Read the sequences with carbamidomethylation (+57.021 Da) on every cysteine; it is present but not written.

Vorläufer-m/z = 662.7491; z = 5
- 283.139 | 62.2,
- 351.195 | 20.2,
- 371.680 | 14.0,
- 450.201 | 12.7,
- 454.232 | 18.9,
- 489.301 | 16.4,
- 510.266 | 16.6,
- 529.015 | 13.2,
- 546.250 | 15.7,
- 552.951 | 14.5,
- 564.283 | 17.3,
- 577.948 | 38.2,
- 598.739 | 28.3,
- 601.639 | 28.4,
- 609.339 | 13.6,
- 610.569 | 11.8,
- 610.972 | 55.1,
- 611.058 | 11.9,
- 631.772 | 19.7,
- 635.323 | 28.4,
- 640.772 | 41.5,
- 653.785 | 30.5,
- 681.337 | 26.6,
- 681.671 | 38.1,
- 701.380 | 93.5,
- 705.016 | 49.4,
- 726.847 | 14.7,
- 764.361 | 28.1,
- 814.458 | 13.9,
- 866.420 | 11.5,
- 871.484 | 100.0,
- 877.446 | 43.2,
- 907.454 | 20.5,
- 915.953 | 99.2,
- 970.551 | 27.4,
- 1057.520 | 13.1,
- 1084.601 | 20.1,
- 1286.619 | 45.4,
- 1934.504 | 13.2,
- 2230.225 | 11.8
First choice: HSPSHPVGPKPHLDNMVPNALNVGLPDLQTK
P(correct): 90%
Alternatives: none close
Modifications: none; Precursor mass error: +0.1 ppm; Intensity explained: 59%; Cleavages seen: 11 of 30; Protein match: Trinucleotide repeat-containing gene 6B protein (TNRC6B, Q9UPQ9); Position in protein: 1335-1365; Species: Homo sapiens
Annotated peaks:
ion	m/z
internal PNA	283.139
y6++	351.195
b7++	371.680
y4+	489.301
internal PNALN	510.266
b16+++	577.948
b17+++	610.972
b19+++	681.337
b19+++ M+1	681.671
y6+	701.380
b20+++	705.016
y7+	814.458
b16++	866.420
y8+	871.484
b17++	915.953
y9+	970.551
y10+	1084.601

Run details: Sampled organism(s): Homo sapiens. CD4 T cells lysed in Triton buffer; anti-PKCθ immunoprecipitation on protein G beads; 1D SDS-PAGE, 6 gel regions in-gel trypsin digested; nanoLC C18 40 cm, Q Exactive Plus DDA top10 HCD; fractions merged in search. Conditions of this sample: material: primary CD4 T cells; extract: anti-PKCθ immunoprecipitation. The protease here was trypsin.